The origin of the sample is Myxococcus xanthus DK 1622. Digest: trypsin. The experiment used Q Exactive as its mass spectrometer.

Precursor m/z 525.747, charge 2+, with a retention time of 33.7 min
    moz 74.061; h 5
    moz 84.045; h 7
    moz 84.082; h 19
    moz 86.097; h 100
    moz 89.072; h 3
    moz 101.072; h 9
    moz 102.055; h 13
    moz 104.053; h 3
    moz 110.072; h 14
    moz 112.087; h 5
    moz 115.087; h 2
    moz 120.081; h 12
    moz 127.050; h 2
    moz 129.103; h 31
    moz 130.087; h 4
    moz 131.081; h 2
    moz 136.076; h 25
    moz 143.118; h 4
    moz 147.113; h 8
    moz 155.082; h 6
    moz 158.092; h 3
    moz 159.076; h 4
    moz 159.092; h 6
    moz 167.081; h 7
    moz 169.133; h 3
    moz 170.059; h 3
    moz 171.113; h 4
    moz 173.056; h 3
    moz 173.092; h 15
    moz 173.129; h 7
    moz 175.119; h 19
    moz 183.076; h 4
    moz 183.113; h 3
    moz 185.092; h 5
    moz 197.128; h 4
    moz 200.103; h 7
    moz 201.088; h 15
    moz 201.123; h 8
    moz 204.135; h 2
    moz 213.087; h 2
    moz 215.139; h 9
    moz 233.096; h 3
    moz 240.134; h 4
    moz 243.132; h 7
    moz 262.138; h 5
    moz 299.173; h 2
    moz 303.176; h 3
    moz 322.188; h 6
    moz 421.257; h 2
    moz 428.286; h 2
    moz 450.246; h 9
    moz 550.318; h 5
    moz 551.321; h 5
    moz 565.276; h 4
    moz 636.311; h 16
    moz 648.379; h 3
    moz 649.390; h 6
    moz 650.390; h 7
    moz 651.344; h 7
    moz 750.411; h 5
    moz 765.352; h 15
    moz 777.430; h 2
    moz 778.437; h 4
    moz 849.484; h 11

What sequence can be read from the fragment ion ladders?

With m/z 525.747 and charge 2+, the precursor has a neutral mass of 1049.479 Da.

y-ion ladder, read starting at the C-terminus, from H2O plus a proton (19.018):
y1 175.119: +156.101 = R
y2 303.176: +128.057 = Q
y3 450.246: +147.070 = F
y4 565.276: +115.030 = D
y5 636.311: +71.035 = A
y6 765.352: +129.041 = E
Gap from the last y ion to MH+: 285.13 = a mass that would fit E + R, or V + W

What the steps support is [gap 285.13]EADFQR; they leave the rest open.

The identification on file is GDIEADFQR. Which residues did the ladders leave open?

GDI accounts for the 285.13 gap (calc. 285.132).
Calculated mass 1049.478 Da; observed 1049.479 Da.

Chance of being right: 99%
Fragment annotation: imm. E-H2O = 84.045 | imm. L/I = 86.097 | imm. Q = 101.072 | imm. E = 102.055 | imm. R-NH3 = 112.087 | imm. F = 120.081 | y1-NH3+ = 158.092 | b2+ = 173.056 | y1+ = 175.119 | y2+ = 303.176 | y3+ = 450.246 | y4+ = 565.276 | y5+ = 636.311 | y6+ = 765.352